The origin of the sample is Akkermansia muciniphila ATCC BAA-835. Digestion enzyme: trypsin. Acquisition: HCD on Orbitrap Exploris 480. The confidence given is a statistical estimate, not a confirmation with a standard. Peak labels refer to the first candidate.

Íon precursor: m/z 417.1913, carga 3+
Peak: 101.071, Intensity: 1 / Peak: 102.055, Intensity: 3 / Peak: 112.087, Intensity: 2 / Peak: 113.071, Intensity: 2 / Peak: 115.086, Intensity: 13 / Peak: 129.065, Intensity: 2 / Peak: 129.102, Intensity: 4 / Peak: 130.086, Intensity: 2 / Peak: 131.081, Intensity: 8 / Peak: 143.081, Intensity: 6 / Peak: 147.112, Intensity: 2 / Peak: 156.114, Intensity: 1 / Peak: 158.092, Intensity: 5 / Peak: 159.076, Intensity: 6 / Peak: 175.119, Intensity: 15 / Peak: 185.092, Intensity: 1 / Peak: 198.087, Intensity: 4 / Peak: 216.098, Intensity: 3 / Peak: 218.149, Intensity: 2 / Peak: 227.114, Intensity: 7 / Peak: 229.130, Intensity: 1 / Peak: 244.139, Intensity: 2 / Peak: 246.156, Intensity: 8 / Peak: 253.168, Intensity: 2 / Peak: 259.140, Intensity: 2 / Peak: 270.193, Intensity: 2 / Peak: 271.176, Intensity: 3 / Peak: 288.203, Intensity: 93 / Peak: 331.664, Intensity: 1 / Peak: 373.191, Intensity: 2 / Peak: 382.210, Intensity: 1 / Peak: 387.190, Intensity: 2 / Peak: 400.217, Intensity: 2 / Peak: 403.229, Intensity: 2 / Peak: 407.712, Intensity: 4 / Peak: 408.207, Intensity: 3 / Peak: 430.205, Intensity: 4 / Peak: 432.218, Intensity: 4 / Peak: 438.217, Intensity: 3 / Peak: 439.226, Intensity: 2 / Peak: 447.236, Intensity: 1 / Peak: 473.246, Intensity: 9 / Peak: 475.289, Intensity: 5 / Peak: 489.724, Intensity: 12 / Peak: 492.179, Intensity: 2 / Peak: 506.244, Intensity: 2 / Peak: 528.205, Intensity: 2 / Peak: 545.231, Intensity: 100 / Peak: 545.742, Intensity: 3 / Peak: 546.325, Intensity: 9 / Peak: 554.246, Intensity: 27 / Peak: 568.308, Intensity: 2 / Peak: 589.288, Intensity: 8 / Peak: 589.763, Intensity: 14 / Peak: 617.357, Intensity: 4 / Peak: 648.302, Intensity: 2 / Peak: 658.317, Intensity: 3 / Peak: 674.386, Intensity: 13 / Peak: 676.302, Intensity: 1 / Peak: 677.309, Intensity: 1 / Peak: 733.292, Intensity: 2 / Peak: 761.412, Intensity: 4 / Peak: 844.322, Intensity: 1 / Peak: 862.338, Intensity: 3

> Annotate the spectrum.
* 175.119 = y1 +R
* 246.156 = y2 +A
* 432.218 = y4 +GE
* 648.302 = y6 +TD
* 438.217 = y8^2 +AR
* 489.724 = y9^2 +C
* 554.246 = y10^2 +E
* 589.763 = y11^2 +A
* 143.081 = b2 +AA
* 158.092 = y1-17
* 229.130 = y2-17
* 115.086 = a2
* 430.205 = int(RTDG)
* 102.055 = imm E
* 112.087 = imm R-17

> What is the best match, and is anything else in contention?
AAECARTDGEAR (confidence 0.99)

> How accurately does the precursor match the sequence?
Theoretical m/z 417.1912; mass error +0.3 ppm.

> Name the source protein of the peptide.
Enolase C-terminal domain-containing protein (Amuc_1816, B2UN23), residues 68 to 79.

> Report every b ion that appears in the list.
b2.

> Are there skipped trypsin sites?
The chain stayed uncut after R6, which makes 1.